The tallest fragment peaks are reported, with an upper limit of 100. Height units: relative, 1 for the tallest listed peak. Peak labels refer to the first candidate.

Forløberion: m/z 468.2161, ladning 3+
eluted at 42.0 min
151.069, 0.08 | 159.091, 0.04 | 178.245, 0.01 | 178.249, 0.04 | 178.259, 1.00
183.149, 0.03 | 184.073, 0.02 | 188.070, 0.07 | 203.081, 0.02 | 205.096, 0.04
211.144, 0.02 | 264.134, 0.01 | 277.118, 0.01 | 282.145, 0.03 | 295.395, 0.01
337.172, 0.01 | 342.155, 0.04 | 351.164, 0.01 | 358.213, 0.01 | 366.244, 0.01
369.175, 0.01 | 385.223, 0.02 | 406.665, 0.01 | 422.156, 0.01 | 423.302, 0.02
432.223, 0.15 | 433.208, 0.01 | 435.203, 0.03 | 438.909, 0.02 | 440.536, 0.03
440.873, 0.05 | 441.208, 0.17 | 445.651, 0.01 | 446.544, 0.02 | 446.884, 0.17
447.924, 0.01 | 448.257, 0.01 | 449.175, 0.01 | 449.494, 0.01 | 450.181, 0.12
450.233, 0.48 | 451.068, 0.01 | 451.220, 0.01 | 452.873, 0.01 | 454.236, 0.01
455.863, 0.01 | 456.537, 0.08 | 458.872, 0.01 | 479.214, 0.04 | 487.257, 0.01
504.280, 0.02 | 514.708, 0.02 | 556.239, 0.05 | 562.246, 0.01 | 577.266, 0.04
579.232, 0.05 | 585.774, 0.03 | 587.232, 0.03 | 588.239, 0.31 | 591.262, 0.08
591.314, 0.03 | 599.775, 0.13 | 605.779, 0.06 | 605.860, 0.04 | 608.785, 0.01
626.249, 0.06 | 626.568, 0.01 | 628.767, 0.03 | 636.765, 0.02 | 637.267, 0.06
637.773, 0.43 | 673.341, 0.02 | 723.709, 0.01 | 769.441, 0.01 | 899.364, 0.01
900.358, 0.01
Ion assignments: 205.096: y1 | 342.155: y2 | 479.214: y3 | 626.249: y4 | 406.665: y5(2+) | 899.364: y6 | 450.181: y6(2+) | 514.708: y7(2+) | 588.239: y8(2+) | 637.773: y9(2+) | 504.280: b4 | 591.314: b5 | 599.775: b9(2+) | 562.246: y4-CH4SO | 556.239: y8-CH4SO(2+) | 579.232: y8-H2O(2+) | 628.767: y9-H2O(2+) | 211.144: b2-NH3 | 358.213: b3-NH3 | 487.257: b4-NH3 | 591.262: b9-NH3(2+) | 446.884: precursor-CH4SO(3+) | 422.156: internal M[Oxidation]HH | 159.091: W immonium
Ranked matches:
  KVFESWM[Oxidation]HHW 99%
Monoisotopic mass: 1401.6288 Da
Error: -1.7 ppm
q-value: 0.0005
Protein's organism: Homo sapiens
Precursor neutral mass: 1401.626 Da

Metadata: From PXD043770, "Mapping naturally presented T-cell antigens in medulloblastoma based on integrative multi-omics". Derived from Homo sapiens. Experimental condition: material: brain tumor tissue; clinical group: medulloblastoma; extract: HLA class I immunoprecipitation (W6/32). Measurement was carried out with no protease digestion. The peptide ions were fragmented by CID; the mass spectrometer was Orbitrap Fusion Lumos.